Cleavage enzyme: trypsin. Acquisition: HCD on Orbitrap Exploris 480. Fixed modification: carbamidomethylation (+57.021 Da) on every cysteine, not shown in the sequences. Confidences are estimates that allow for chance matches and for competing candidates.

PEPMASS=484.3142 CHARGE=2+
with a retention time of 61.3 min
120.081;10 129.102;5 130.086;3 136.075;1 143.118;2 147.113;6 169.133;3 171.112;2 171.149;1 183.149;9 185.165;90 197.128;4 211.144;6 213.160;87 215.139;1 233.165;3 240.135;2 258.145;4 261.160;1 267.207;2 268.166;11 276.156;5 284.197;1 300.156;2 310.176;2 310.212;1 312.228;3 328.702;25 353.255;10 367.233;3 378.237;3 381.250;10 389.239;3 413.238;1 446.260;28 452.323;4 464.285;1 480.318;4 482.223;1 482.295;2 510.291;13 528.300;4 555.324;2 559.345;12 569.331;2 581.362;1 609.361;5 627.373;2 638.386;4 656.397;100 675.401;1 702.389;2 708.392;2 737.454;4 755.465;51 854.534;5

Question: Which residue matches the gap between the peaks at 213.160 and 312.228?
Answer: A difference of 99.068 is observed; it matches valine (V), residue mass 99.068.

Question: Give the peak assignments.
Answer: 147.113 is y1; 276.156 is y2; 389.239 is y3; 446.260 is y4; 559.345 is y5; 656.397 is y6; 328.702 is y6++; 755.465 is y7; 378.237 is y7++; 854.534 is y8; 213.160 is b2; 312.228 is b3; 129.102 is y1-H2O; 130.086 is y1-NH3; 258.145 is y2-H2O; 638.386 is y6-H2O; 737.454 is y7-H2O; 185.165 is a2; 143.118 is internal IG-CO; 169.133 is internal VP-CO; 171.112 is internal IG; 183.149 is internal PI-CO; 197.128 is internal VP; 211.144 is internal PI; 268.166 is internal PIG; 284.197 is internal IGL; 300.156 is internal GLE; 310.212 is internal VPI; 367.233 is internal VPIG; 381.250 is internal PIGL; 413.238 is internal IGLE; 510.291 is internal PIGLE

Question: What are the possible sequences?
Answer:
#1 LVVPIGLEK - 0.99

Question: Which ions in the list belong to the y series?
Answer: y1, y2, y3, y4, y5, y6, y7 and y8.